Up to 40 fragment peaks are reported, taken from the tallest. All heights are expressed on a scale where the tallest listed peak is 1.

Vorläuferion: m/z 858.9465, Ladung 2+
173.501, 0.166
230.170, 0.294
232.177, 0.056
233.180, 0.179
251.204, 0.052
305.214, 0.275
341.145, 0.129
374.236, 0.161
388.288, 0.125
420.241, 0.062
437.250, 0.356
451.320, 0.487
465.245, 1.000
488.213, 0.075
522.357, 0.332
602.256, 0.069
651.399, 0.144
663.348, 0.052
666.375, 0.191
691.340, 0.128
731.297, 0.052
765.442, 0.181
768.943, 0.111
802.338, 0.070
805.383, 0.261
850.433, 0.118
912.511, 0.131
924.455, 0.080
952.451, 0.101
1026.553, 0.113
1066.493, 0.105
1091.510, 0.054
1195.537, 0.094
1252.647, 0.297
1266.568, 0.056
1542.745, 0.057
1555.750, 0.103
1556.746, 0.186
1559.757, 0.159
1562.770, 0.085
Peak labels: 451.320 is y1 +K(tmtpro), 522.357 is y2 +A, 651.399 is y3 +E, 765.442 is y4 +N, 912.511 is y5 +F, 1026.553 is y6 +N, 1252.647 is y8 +PE, 465.245 is b1 +(tmtpro)-C(cam), 691.340 is b3 +PE, 805.383 is b4 +N, 952.451 is b5 +F, 1066.493 is b6 +N, 1195.537 is b7 +E, 1266.568 is b8 +A, 437.250 is a1, 663.348 is a3, 924.455 is a5, 850.433 is p-NH3++, 341.145 is int PEN, 488.213 is int PENF, 602.256 is int PENFN, 731.297 is int PENFNE, 305.214 is tag ion
Sequences that fit:
* (tmtpro)-C(cam)PENFNEAK(tmtpro), probability 0.99
Chemical formula: C62[13C]14H119N15[15N]4O23S
Precursor error: -0.8 ppm
Intensity explained: 69%
Bonds covered: 7 of 8
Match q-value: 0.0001
Precursor neutral mass: 1715.878 Da
Order not shown by the fragments: P2-E3

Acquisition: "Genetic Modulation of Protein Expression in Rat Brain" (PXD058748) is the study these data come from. Organism of origin: Rattus norvegicus. Experimental condition: material: whole brain. Protease: trypsin. Instrument used: Orbitrap Fusion. Fragmentation used: HCD.